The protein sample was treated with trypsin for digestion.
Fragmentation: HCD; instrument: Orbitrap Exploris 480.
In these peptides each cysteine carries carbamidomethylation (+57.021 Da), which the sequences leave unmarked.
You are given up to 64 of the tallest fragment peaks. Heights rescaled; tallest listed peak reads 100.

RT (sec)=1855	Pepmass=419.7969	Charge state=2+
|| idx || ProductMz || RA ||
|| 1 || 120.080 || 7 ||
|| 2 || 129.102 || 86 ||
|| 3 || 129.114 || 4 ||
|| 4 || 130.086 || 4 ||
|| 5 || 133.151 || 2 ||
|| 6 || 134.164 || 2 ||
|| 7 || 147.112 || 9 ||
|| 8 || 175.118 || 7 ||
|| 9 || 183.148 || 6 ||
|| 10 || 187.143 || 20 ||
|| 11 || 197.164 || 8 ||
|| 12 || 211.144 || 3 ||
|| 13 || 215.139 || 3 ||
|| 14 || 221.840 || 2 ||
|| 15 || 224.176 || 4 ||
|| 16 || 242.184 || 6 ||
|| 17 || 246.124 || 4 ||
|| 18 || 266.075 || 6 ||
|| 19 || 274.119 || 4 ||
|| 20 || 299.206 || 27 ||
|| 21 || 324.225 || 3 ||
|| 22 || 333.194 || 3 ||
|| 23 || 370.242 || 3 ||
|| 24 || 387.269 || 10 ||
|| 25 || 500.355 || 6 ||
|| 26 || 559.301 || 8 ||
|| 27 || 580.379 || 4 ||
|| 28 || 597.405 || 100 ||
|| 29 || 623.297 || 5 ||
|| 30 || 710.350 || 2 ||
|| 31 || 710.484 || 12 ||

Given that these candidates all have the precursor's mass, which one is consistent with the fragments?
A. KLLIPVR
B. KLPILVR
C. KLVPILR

KLPILVR, candidate B. Matching the b and y ions to the spectrum gives 5 for A, 7 for B and 5 for C.

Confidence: 98%
Annotation:
597.405 → y5
299.206 → y5²⁺
710.484 → y6
387.269 → y3
175.118 → y1
183.148 → LP-CO internal
500.355 → y4
242.184 → b2
129.114 → R immonium
580.379 → y5-NH3
224.176 → b2-H2O
370.242 → y3-NH3
324.225 → b6-NH3²⁺
211.144 → LP internal